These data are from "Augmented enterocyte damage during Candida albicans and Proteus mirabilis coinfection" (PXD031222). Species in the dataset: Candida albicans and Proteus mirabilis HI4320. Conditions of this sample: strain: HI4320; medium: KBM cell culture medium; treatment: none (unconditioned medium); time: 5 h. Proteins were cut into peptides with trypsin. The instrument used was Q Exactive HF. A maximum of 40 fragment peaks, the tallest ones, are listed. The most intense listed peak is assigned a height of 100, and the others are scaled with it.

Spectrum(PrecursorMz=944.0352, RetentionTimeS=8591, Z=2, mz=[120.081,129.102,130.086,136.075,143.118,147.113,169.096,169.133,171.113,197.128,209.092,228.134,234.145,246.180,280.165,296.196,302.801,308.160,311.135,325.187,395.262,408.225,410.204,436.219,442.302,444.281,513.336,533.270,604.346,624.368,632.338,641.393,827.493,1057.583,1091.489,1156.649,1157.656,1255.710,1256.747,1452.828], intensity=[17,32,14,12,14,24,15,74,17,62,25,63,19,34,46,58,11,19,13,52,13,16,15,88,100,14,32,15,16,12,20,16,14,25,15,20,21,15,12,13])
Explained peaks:
ion	m/z
y1	147.113
y2	246.180
y4	442.302
y5	513.336
y6	641.393
y8	827.493
y10	1057.583
y11	1156.649
y12	1255.710
b2	209.092
b3	308.160
b4	436.219
b5	533.270
b6	632.338
y1-H2O	129.102
y1-NH3	130.086
y6-NH3	624.368
a3	280.165
a4	408.225
a6	604.346
internal-AP	169.096
internal-PV-CO	169.133
internal-PV	197.128
internal-VQ	228.134
internal-PVV	296.196
internal-PVQ	325.187
internal-PVVV	395.262
y11 iso1	1157.656
Proposed sequence: [Gln->pyro-Glu]-QPVQPVVVTESVQAPVVK, probability 99%
Modified residues: cyclisation to pyroglutamate on the N-terminus; Formula: C86H143N21O26; Explained intensity: 84%; Backbone bonds with an ion: 13 of 17; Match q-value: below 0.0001; Neutral mass: 1886.056 Da